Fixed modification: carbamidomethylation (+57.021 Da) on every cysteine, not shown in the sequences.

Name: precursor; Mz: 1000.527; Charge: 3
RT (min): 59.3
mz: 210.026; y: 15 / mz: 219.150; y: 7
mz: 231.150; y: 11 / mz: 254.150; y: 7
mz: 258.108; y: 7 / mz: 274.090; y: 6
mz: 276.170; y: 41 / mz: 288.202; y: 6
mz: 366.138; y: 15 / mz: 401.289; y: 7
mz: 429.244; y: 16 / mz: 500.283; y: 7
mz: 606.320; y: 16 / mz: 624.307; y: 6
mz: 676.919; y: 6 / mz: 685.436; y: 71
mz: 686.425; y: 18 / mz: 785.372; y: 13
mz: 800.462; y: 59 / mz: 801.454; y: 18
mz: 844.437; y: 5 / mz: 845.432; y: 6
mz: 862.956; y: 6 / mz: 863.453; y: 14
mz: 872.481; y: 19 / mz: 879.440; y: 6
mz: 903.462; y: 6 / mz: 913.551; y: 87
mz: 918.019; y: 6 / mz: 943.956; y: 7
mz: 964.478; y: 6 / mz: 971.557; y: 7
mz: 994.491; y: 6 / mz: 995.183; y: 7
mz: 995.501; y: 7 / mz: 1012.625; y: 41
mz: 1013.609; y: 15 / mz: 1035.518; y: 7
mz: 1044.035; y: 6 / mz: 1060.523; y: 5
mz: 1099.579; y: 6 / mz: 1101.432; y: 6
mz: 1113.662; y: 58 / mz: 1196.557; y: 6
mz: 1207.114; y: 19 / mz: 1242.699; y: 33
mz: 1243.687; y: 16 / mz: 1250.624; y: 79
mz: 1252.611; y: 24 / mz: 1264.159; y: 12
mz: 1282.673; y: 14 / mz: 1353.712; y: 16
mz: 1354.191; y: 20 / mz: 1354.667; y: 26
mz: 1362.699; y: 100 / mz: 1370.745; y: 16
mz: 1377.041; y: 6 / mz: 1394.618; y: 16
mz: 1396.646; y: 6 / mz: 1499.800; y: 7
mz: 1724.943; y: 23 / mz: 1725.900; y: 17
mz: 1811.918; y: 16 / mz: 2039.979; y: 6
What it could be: {"FKPTLSQQQ(+0.98)KSPEQ(+0.98)QETVLDGNLIIR": "35%", "FKPTLSQQ(+0.98)QKSPEQ(+0.98)QETVLDGNLIIR": "30%", "FKPTLSQ(+0.98)QQKSPEQ(+0.98)QETVLDGNLIIR": "10%", "FKPTLSQQQ(+0.98)KSPEQQ(+0.98)ETVLDGNLIIR": "10%"}
The doubt is over which residue is modified.
Protein match: Inter-alpha-trypsin inhibitor heavy chain H4 (ITIH4, Q14624) | Protein positions: 215-240 | Protein's organism: Homo sapiens | Precursor neutral mass: 2998.559 Da
Peak labels (best match):
258.108  internal QQ(+0.98)
276.170  b2
288.202  y2
401.289  y3
685.436  y6
800.462  y7
863.453  y15(2+)
879.440  b15(2+)
913.551  y8
943.956  b16(2+)
994.491  b17(2+)
1012.625  y9
1035.518  b18-17(2+)
1044.035  b18(2+)
1099.579  y19(2+)
1113.662  y10
1207.114  y21(2+)
1242.699  y11
1353.712  b12-18
1354.191  y24-17(2+)
1362.699  y24(2+)
1370.745  y12
1499.800  y13
1725.900  y15

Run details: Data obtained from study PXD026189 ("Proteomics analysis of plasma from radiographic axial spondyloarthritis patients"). Taxon: Homo sapiens. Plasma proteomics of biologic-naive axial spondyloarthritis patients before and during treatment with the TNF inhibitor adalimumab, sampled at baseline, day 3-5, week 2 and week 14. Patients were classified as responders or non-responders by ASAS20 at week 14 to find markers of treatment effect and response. Recorded for this sample: material: depleted plasma; treatment: adalimumab; clinical group: axial spondyloarthritis, non-responder. Digestion enzyme: trypsin. Spectrometer: Q Exactive HF.